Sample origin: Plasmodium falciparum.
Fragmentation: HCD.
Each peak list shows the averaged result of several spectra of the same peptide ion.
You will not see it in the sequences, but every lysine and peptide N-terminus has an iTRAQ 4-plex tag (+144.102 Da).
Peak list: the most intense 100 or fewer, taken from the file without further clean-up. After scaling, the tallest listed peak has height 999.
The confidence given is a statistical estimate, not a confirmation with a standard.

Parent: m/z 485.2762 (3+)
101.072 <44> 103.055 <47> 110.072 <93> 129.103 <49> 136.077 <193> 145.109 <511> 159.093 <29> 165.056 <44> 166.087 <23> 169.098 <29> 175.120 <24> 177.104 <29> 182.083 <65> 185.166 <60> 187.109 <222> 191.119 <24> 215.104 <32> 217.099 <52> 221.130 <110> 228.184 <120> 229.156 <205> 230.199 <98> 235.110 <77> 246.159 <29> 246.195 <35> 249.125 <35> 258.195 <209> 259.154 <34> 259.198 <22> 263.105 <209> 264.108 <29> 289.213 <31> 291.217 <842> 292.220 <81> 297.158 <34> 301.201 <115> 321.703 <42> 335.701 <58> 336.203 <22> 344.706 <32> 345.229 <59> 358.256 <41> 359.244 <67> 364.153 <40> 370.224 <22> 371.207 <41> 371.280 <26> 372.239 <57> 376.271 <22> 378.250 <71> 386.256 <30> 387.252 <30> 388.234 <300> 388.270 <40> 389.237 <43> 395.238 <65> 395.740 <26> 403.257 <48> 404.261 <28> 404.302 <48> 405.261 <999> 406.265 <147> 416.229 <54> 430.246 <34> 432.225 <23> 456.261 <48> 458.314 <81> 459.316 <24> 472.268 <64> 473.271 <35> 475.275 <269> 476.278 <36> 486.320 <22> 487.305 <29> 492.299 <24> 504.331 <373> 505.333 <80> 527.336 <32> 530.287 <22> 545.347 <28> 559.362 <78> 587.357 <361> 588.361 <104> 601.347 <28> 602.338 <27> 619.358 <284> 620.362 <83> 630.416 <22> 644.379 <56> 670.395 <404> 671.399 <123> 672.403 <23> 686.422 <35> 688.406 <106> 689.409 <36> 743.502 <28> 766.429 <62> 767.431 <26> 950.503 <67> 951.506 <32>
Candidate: ITDLTFDVNK, probability 0.99
Monoisotopic mass: 1452.8068 Da
Cleavages seen: 8 of 9
Identified fragments: cleaved tag 145.109, internal DV-28 187.109, internal DV 215.104, internal TF-28 221.130, a1 230.199, internal FD-28 235.110, internal TF 249.125, b1 258.195, b1+i 259.198, internal FD 263.105, internal FD+i 264.108, y1 291.217, y1+i 292.220, b2 359.244, internal TFD 364.153, y2-18 387.252, y2-17 388.234, y2-17+i 389.237, y2 405.261, y2+i 406.265, b3-18 456.261, y3-18 486.320, y3-17 487.305, y3 504.331, y3+i 505.333, a4 559.362, b4 587.357, b4+i 588.361, y4-18 601.347, y4 619.358, y4+i 620.362, b5-18 670.395, b5-18+i 671.399, b5-18+2i 672.403, b5 688.406, b5+i 689.409, y5 766.429, y5+i 767.431, b7 950.503, b7+i 951.506